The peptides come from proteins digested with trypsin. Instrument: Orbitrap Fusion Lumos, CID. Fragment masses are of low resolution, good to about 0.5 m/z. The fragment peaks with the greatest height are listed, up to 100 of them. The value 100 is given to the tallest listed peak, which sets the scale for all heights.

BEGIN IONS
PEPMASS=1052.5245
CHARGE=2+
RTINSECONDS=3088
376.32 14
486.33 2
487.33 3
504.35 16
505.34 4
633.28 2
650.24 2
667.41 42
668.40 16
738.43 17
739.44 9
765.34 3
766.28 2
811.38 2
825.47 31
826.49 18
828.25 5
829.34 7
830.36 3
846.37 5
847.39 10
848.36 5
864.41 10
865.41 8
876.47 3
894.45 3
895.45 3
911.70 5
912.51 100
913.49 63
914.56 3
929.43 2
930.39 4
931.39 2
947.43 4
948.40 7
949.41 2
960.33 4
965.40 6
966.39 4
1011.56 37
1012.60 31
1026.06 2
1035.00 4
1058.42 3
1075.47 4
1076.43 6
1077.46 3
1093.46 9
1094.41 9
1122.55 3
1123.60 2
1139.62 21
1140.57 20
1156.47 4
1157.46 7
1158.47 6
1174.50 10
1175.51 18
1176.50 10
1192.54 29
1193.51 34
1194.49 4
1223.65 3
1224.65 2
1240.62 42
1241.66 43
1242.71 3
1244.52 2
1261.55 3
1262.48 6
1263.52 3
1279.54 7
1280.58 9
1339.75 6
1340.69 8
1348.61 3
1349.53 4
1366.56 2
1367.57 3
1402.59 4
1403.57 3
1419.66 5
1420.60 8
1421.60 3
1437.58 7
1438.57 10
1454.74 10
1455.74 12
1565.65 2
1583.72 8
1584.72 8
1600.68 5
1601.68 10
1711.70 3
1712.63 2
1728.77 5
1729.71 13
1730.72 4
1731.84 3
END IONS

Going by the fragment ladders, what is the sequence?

The precursor has m/z 1052.5245 and charge 2+, which gives a neutral mass of 2103.034 Da.

y-ion ladder, read starting at the C-terminus, from H2O plus a proton (19.018):
y1 376.32: +357.30 = K(+229.16)
y2 504.35: +128.03 = Q
y3 667.41: +163.06 = Y
y4 738.43: +71.02 = A
y5 825.47: +87.04 = S
y6 912.51: +87.04 = S
y7 1011.56: +99.05 = V
y8 1139.62: +128.06 = Q
y9 1240.62: +101.00 = T
y10 1339.75: +99.13 = V
y11 1454.74: +114.99 = D
Delta mass, final y ion to intact peptide (MH+): 649.30 = a gap, left open

In the b series, reading runs from the N-terminus and begins at a proton (1.007):
b? 650.24: +649.23 = a gap, left open
b? 765.34: +115.10 = D
b? 864.41: +99.07 = V
b? 965.40: +100.99 = T
b? 1093.46: +128.06 = Q
b? 1192.54: +99.08 = V
b? 1279.54: +87.00 = S
b? 1366.56: +87.02 = S
b? 1437.58: +71.02 = A
b? 1600.68: +163.10 = Y
b? 1728.77: +128.09 = Q
MH+ - H2O - last b ion: 357.26 = K(+229.16)

Partial sequence: [649.23]DVTQVSSAYQK[+229.1629].

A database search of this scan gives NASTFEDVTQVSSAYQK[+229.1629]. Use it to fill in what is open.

NASTFE weighs 649.271, for the gap of 649.23.
The peptide's calculated mass is 2103.032 Da.

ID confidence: high
Peak labels:
y1	376.32
y2-18	486.33
y2-17	487.33
y2	504.35
y2 13C	505.34
b6-17	633.28
b6	650.24
y3	667.41
y3 13C	668.40
y4	738.43
y4 13C	739.44
b7	765.34
b7 13C	766.28
y5	825.47
y5 13C	826.49
b8-18	846.37
b8-17	847.39
b8-17 13C	848.36
b8	864.41
y6-18	894.45
y6	912.51
y6 13C	913.49
b9-18	947.43
b9-17	948.40
b9-17 13C	949.41
b9	965.40
b9 13C	966.39
y7	1011.56
b10-18	1075.47
b10-17	1076.43
b10-17 13C	1077.46
b10	1093.46
y8-17	1122.55
y8-17 13C	1123.60
y8	1139.62
b11-18	1174.50
b11-17	1175.51
b11-17 13C	1176.50
b11	1192.54
y9-17	1223.65
y9-17 13C	1224.65
y9	1240.62
b12-18	1261.55
b12-17	1262.48
b12-17 13C	1263.52
b12	1279.54
y10	1339.75
b13-18	1348.61
b13-17	1349.53
b13	1366.56
b14-18	1419.66
b14-17	1420.60
b14-17 13C	1421.60
b14	1437.58
y11	1454.74
b15-17	1583.72
b15-17 13C	1584.72
b15	1600.68
b16-17	1711.70
b16-17 13C	1712.63
b16	1728.77